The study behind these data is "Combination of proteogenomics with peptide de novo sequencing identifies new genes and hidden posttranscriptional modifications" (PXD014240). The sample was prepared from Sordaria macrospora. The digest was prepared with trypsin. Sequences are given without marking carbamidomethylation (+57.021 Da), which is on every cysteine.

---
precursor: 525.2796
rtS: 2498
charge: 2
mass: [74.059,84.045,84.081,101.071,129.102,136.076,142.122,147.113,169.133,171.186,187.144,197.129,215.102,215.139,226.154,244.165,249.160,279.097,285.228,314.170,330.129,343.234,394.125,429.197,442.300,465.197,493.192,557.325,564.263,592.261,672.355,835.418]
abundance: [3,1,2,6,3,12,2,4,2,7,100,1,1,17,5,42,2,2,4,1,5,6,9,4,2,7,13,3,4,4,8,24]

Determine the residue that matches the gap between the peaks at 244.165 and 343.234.
The observed gap, 99.069, agrees with the residue mass of valine (V), 99.068.

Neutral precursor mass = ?
It is 1048.545 Da, since (m/z − 1.00728) × 2 gives that value.

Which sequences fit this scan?
TLYDDVVPK
Estimated confidence: secure, 99%

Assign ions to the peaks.
187.144 (a2), 244.165 (y2), 835.418 (y7), 215.139 (b2), 493.192 (internal YDDV), 136.076 (immonium Y), 394.125 (internal YDD), 672.355 (y6), 343.234 (y3), 226.154 (y2-H2O), 330.129 (internal DDV), 429.197 (internal DDVV), 147.113 (y1), 557.325 (y5), 129.102 (y1-H2O), 74.059 (a1), 442.300 (y4), 279.097 (internal YD), 84.081 (immonium K-NH3), 197.129 (b2-H2O), 314.170 (internal DVV), 215.102 (internal DV)

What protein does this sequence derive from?
Peptidyl-prolyl cis-trans isomerase (SMACR_01404, A0A8S8ZUD7), residues 78 to 86.

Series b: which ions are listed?
b2.

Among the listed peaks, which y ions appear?
y1, y2, y3, y4, y5, y6 and y7.